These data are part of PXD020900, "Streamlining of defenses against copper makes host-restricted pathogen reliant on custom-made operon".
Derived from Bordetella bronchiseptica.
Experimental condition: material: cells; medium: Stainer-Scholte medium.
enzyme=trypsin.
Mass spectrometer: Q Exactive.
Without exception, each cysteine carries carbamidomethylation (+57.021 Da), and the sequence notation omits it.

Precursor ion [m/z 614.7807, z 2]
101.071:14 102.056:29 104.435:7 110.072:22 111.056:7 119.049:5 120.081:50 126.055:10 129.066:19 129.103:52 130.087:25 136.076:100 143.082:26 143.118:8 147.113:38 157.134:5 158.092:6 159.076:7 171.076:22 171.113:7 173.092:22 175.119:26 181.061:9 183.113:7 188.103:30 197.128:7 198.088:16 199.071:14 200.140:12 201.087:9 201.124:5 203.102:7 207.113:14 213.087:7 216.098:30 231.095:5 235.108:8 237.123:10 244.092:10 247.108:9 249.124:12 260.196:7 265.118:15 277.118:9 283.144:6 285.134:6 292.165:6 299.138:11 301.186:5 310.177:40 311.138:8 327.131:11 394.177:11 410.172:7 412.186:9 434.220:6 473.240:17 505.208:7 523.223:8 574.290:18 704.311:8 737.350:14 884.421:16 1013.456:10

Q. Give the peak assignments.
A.
- y1 +K, 147.113
- y2 +Y, 310.177
- y3 +Y, 473.240
- y4 +T, 574.290
- y5 +Y, 737.350
- y6 +F, 884.421
- y7 +E, 1013.456
- b2 +NT, 216.098
- y1-18, 129.103
- y1-17, 130.087
- y2-18, 292.165
- b2-18, 198.088
- b2-17, 199.071
- b3-18, 327.131
- a2, 188.103
- int. YT-28, 237.123
- int. YT-18, 247.108
- int. EF-28, 249.124
- int. YT, 265.118
- int. EF, 277.118
- int. FY-28, 283.144
- int. FY, 311.138
- int. FYT-18, 394.177
- int. FYT, 412.186
- Imm-E, 102.056
- Imm-F, 120.081
- Imm-Y, 136.076

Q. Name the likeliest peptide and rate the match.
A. NTEFYTYYK [confident, 99%]

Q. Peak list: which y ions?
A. y1, y2, y3, y4, y5, y6 and y7.

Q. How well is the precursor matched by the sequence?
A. +1.7 ppm, based on a calculated m/z of 614.7797.

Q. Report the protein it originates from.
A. Protein HflC (L490_2998, A0ABR4RCF8), residues 248 to 256.